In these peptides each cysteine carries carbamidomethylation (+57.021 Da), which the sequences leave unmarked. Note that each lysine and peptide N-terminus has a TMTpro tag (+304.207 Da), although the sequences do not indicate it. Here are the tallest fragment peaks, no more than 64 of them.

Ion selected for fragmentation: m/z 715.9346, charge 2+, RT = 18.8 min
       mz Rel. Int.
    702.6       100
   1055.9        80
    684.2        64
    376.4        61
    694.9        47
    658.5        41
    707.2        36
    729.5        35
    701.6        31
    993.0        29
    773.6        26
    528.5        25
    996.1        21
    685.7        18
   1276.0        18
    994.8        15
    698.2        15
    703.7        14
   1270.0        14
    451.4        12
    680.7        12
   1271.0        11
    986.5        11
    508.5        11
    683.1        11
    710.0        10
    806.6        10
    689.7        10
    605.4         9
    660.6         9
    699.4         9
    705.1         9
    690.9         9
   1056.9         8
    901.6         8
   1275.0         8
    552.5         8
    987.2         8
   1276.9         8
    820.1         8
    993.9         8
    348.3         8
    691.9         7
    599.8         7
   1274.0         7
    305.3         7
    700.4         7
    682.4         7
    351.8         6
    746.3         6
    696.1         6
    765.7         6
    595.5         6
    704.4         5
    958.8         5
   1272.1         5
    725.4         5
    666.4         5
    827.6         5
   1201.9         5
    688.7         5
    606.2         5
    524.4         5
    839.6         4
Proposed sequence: APGQAPPGK
Confidence: near certain, 99%
Modifications: only the fixed ones; Theoretical neutral mass: 1429.8538 Da; Error: +0.6 ppm; Explained intensity: 47%; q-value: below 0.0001; Precursor neutral mass: 1429.855 Da
Fragment ions:
451.4: y1 +K
508.5: y2 +G
605.4: y3 +P
702.6: y4 +P
351.8: y4 2+
773.6: y5 +A
901.6: y6 +Q
1055.9: y8 +PG
528.5: y8 2+
376.4: b1 +A
658.5: b4 +PGQ
729.5: b5 +A
348.3: a1
707.2: p-H2O 2+
703.7: y4 isotope
1056.9: y8 isotope

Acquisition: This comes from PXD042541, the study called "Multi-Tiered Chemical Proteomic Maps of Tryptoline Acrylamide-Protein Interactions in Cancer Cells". The sample was sourced from Homo sapiens. Sample conditions: strain: Ramos; material: cells. Proteins were cut into peptides with trypsin. Precursor fragmentation: CID. Fragment masses are of low resolution, good to about 0.5 m/z.